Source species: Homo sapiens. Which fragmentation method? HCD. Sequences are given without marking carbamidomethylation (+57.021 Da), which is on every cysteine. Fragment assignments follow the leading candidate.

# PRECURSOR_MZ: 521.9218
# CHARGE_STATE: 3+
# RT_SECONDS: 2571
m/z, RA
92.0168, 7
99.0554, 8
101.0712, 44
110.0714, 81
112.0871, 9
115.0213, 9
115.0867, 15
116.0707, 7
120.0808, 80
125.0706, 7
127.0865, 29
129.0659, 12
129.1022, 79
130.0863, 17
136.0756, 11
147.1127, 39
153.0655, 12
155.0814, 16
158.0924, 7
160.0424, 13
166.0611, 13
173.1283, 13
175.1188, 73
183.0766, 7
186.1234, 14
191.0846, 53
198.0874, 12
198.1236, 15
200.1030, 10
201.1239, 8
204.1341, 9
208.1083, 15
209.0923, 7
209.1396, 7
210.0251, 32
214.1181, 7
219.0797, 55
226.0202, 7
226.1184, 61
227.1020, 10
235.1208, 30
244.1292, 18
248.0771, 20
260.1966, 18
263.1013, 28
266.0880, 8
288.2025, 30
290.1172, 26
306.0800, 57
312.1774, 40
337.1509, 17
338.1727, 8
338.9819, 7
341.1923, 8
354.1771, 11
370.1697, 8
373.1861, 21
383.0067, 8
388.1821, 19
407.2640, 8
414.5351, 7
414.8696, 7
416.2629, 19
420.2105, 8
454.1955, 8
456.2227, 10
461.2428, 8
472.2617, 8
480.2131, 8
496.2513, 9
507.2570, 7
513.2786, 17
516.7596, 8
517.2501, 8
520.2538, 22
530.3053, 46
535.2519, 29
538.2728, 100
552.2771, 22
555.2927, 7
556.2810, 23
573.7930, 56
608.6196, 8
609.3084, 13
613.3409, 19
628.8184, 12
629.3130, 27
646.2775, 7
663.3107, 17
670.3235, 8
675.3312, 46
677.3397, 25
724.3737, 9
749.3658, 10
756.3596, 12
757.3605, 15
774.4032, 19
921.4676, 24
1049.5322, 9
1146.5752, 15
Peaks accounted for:
m/z 101.0712: imm. Q
m/z 110.0714: imm. H
m/z 112.0871: imm. R-NH3
m/z 120.0808: imm. F
m/z 155.0814: b2-CH4SO
m/z 158.0924: y1-NH3
m/z 175.1188: y1
m/z 191.0846: a2
m/z 219.0797: b2
m/z 226.1184: b3-CH4SO
m/z 290.1172: b3
m/z 312.1774: y2
m/z 338.1727: y5++
m/z 354.1771: b4-CH4SO
m/z 373.1861: internal PQF
m/z 461.2428: y7++
m/z 538.2728: y4
m/z 573.7930: y9++
m/z 628.8184: y10-H2O++
m/z 629.3130: y10-NH3++
m/z 675.3312: y5
m/z 774.4032: y6
m/z 921.4676: y7
m/z 1049.5322: y8
m/z 1146.5752: y9
Match: M[Oxidation]AAQPQFVHPEHR
Certainty: very high
Other contenders: none close
Mods: oxidation on M1 | Calculated mass: 1562.7412 Da | Mass error: +1.5 ppm | Taxon: Homo sapiens